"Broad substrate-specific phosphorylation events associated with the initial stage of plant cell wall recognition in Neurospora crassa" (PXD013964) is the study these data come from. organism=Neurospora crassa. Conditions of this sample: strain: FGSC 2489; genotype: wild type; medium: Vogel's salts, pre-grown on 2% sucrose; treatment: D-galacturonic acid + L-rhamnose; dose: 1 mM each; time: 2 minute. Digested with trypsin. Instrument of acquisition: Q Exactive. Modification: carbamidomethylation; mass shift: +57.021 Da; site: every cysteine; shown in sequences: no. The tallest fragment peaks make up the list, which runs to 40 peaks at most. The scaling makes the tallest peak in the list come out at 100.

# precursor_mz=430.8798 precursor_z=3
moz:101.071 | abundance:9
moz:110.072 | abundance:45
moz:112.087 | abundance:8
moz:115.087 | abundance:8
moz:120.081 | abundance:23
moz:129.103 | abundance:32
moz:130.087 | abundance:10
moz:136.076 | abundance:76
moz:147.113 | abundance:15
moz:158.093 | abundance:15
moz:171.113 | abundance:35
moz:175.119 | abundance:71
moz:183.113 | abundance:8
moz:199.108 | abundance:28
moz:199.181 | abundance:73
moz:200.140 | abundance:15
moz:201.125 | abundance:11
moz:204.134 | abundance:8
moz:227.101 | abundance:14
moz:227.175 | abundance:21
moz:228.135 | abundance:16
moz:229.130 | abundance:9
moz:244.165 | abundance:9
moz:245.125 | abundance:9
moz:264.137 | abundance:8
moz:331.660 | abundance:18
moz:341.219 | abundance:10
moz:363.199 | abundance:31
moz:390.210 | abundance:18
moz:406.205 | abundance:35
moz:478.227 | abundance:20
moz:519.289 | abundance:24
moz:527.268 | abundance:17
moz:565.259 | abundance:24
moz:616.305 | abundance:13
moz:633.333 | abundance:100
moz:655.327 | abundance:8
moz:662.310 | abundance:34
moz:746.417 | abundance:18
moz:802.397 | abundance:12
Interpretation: YPEVFQHGSAR (0.99)
Modified residues: none
Formula: C58H83N17O17
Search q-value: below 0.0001
Protein: NADH-ubiquinone oxidoreductase 17.8 kDa subunit, mitochondrial (nuo17.8, P42116)
Species: Neurospora crassa
Precursor neutral mass: 1289.618 Da
Order taken from the database: Y1-V4, G8-A10
Fragment matches: 175.119: y1, 390.210: y4, 527.268: y5, 264.137: y5²⁺, 655.327: y6, 802.397: y7, 158.093: y1-NH3, 229.130: y2-NH3, 101.071: immonium Q, 110.072: immonium H, 112.087: immonium R-NH3, 120.081: immonium F, 136.076: immonium Y